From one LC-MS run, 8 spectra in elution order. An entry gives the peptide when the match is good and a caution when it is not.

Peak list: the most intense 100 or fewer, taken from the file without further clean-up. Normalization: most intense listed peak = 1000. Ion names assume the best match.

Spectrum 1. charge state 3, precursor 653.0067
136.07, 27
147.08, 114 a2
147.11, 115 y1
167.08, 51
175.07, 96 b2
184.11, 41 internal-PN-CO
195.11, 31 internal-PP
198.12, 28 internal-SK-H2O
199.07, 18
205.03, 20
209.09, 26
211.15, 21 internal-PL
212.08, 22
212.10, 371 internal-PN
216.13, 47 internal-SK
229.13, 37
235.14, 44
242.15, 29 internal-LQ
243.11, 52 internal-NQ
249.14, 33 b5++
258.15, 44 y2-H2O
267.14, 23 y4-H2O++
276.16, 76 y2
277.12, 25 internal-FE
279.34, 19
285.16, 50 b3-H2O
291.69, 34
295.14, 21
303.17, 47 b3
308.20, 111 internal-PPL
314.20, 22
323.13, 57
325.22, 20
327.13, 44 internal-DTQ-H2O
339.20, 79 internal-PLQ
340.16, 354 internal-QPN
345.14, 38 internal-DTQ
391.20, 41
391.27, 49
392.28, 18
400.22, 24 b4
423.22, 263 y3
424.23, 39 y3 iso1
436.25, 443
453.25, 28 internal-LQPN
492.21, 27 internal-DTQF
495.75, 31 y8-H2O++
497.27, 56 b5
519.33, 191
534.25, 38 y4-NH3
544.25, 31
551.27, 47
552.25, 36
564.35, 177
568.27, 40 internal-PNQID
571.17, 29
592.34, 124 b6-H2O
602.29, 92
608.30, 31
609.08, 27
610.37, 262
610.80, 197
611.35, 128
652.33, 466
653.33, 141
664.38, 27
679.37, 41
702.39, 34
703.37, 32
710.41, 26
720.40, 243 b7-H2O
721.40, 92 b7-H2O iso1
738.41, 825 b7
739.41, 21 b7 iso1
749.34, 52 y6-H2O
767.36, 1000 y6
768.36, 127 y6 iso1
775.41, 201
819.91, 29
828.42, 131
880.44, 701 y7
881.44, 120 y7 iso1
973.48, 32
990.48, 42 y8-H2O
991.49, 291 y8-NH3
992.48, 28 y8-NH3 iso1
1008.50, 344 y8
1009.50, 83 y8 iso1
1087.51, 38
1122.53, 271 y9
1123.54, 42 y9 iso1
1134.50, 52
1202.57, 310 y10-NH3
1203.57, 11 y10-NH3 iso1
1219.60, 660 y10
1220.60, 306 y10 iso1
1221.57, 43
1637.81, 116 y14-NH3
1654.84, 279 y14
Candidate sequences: {"SSKPPLQPNQIDTQFEK": "very high"}

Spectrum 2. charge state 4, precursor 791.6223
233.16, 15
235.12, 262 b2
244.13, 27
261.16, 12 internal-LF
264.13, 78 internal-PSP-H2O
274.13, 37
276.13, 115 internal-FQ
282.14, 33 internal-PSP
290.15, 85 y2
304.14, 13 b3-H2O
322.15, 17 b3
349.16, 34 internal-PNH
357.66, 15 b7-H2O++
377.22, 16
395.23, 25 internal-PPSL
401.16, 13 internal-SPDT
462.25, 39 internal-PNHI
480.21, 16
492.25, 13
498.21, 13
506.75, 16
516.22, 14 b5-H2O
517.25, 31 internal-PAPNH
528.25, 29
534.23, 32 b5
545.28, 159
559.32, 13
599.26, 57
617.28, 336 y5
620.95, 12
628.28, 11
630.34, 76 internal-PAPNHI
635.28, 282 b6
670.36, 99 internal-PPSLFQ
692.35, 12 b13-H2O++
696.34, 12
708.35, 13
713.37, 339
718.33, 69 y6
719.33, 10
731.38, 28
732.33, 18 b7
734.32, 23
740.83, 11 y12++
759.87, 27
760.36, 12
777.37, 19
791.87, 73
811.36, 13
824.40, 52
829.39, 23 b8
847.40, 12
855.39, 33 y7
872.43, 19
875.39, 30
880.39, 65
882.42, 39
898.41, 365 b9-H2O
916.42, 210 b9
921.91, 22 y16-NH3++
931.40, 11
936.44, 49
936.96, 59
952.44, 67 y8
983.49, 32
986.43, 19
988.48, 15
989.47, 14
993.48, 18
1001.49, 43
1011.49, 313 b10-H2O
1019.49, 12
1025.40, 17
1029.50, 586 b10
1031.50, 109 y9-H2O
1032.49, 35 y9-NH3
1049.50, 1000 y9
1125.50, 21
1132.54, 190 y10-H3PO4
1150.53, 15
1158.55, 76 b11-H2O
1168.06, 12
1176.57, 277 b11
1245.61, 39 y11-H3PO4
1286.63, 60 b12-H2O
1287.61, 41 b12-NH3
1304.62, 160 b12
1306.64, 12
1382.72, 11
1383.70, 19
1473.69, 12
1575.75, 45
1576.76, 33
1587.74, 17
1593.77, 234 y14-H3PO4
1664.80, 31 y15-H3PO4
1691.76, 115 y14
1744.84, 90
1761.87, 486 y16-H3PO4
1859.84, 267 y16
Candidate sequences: {"HPSPDTPPSLFQPAPNHIT[+79.9663]PPHTPTEDR": "high"}

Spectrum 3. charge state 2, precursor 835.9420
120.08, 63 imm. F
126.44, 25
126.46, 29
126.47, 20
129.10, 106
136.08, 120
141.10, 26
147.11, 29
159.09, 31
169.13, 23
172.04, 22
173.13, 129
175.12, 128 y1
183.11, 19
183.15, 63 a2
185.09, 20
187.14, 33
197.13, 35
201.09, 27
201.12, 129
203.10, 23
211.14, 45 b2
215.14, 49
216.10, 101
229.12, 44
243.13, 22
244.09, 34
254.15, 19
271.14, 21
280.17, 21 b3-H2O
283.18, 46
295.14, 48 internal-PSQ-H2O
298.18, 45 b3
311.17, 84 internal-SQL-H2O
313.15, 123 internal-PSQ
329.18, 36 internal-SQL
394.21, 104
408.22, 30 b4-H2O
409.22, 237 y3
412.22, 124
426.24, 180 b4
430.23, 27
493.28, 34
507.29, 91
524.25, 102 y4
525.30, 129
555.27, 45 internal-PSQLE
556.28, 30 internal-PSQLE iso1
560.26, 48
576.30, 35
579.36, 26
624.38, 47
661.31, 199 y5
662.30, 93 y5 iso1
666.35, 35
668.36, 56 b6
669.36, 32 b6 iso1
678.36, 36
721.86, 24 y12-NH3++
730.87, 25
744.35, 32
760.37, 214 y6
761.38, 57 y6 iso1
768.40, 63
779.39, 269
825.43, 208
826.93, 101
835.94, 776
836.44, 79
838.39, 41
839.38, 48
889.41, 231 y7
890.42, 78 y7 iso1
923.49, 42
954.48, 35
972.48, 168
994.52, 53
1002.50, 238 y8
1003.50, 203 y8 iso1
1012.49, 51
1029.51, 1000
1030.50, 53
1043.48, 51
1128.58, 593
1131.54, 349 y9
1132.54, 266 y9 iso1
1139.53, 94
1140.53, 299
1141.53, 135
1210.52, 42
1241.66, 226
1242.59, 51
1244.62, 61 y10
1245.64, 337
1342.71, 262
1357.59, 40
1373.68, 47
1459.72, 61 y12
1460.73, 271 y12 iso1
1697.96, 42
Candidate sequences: {"LPSQLELEVHDFSR as its M+1 isotope": "high"}

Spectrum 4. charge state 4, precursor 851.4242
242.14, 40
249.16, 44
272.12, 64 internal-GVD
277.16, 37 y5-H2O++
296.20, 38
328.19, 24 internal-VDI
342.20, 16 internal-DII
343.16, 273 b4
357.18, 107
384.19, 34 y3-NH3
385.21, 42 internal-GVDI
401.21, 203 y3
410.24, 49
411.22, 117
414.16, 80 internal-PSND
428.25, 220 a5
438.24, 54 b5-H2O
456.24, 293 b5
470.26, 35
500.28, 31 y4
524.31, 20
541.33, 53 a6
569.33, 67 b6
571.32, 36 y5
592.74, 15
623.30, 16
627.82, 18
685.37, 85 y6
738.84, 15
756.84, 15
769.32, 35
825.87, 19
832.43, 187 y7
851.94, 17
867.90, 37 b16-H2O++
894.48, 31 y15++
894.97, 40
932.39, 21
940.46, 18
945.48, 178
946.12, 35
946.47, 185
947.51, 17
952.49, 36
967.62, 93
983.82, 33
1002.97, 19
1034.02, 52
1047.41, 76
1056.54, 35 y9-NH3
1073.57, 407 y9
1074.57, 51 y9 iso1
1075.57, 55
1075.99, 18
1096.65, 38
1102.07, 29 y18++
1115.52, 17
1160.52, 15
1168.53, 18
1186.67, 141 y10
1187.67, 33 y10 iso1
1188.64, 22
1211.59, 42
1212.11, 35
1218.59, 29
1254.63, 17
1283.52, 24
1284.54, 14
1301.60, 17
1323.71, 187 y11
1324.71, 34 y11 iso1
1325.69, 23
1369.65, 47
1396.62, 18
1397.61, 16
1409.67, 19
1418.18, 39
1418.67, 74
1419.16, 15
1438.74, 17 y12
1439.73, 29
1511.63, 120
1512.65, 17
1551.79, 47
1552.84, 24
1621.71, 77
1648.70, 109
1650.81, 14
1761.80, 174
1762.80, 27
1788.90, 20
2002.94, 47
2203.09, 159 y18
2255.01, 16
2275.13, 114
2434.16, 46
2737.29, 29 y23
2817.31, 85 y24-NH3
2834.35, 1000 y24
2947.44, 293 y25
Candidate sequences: {"AGVDIIPSNDFAHYDHVLDHIQLFNAVPER": "very high"}

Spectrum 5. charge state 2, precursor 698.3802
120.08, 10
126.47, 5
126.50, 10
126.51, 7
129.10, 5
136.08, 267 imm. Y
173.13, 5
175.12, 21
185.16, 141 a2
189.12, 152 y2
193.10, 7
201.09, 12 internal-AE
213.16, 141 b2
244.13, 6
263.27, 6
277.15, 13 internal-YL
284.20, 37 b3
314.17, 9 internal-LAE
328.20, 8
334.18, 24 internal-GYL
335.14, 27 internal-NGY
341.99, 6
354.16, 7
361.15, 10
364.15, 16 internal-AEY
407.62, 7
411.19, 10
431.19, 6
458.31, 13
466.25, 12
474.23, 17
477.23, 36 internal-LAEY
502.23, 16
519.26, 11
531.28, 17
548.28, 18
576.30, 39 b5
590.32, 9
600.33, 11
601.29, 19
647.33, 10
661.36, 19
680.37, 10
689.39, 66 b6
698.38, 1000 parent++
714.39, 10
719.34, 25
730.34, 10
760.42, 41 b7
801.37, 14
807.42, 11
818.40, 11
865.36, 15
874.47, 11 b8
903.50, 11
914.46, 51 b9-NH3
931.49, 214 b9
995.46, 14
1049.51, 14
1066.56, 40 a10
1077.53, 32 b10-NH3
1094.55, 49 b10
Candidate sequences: {"VLAEYLANGYLVA": "very high"}

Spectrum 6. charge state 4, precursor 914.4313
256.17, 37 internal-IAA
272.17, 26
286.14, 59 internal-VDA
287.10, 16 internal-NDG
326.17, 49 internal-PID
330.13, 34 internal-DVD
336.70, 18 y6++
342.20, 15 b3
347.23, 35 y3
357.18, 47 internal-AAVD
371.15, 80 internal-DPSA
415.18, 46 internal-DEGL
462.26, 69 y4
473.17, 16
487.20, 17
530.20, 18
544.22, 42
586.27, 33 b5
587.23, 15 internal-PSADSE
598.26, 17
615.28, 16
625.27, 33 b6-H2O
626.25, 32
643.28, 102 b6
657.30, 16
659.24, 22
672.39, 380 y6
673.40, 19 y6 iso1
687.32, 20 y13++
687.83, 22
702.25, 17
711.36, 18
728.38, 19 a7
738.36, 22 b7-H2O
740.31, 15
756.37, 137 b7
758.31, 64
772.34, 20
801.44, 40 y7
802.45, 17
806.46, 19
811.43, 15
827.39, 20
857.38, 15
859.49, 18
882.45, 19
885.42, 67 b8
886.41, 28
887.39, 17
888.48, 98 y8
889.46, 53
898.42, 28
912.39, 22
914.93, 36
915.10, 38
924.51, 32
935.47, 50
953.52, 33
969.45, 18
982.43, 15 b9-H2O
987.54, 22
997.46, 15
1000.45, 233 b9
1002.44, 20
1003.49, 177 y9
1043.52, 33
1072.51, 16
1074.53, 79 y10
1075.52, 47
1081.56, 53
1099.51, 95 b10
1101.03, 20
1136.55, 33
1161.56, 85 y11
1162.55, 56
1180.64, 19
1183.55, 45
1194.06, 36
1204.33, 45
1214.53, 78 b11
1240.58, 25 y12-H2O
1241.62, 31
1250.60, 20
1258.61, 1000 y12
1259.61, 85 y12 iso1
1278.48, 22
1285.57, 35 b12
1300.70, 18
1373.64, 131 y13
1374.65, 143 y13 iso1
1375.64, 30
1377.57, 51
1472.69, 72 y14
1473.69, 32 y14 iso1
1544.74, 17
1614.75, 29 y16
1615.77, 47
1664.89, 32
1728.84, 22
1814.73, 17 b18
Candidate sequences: {"IEVDEGLEDVDAN[+0.9840]GANDGIIAAVDPSADSEPIDLSK": "moderate", "IEVDEGLEDVDANGAN[+0.9840]DGIIAAVDPSADSEPIDLSK": "very low"}

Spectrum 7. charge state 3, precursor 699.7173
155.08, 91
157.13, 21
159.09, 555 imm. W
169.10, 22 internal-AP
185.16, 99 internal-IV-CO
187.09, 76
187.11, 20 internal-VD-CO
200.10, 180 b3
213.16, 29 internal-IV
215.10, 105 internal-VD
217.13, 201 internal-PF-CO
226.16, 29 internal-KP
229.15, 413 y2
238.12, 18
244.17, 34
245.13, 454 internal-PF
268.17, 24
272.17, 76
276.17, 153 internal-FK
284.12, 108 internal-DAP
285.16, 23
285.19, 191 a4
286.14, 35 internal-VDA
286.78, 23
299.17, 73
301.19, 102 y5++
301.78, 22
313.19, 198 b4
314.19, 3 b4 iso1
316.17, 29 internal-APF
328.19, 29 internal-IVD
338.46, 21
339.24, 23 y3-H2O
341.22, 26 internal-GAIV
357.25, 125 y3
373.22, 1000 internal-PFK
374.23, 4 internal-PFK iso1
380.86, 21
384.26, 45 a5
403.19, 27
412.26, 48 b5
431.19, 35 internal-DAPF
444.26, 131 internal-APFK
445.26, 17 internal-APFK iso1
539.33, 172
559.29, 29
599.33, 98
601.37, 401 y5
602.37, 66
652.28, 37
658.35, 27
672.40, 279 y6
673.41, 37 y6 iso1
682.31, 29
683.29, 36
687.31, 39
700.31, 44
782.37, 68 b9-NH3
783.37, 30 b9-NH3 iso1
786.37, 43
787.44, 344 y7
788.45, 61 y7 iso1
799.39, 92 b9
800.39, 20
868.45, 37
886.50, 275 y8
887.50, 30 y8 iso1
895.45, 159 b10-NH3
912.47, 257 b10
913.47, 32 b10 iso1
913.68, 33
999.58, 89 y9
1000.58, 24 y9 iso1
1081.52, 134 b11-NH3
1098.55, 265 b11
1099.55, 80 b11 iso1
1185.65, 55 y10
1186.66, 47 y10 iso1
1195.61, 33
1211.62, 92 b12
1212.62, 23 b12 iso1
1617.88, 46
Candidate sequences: {"AGAIVTDNGLWIVDAPFKPL": "very high"}

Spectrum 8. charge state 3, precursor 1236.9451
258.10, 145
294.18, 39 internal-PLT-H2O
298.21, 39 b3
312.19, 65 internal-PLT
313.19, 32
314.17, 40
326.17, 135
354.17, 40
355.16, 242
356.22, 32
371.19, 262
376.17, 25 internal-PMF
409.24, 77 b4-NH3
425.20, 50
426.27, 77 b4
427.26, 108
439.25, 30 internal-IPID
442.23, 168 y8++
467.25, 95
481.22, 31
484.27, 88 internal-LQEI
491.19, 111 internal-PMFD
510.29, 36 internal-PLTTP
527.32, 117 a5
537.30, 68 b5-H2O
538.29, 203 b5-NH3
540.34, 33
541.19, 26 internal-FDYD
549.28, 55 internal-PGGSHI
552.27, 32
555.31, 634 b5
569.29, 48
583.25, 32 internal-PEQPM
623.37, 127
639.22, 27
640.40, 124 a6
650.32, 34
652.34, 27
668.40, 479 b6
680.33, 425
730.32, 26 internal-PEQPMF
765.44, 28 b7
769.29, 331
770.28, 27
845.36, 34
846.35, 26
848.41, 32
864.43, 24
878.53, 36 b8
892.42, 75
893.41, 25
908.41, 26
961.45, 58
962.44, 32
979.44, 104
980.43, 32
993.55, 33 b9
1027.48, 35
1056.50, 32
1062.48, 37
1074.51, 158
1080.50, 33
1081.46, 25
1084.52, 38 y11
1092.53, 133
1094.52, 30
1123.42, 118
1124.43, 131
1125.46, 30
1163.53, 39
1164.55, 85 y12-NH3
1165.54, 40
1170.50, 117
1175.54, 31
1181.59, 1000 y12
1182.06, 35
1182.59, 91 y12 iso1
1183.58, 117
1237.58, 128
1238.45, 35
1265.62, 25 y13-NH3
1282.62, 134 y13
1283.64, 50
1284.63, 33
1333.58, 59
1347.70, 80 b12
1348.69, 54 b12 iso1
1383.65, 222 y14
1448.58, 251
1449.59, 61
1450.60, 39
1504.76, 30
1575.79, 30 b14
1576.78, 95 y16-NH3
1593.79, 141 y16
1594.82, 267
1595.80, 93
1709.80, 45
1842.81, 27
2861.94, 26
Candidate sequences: {"LALQEIPIDPEQPMFDYDPLTTPGGSHITNQSIA": "high"}

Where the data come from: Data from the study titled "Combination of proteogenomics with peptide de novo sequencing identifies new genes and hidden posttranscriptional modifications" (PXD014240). Origin (species): Sordaria macrospora. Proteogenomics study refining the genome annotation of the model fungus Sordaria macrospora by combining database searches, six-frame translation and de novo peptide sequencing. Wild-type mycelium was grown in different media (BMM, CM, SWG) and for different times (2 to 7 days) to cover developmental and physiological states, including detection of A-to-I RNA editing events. Sample details: strain: R19027 (wild type); genotype: wild type; genome: PRJNA391581; material: mycelium; time: 7 days; medium: BMM liquid medium; method: trypsin digestion, pH 8. Digestion was done with trypsin.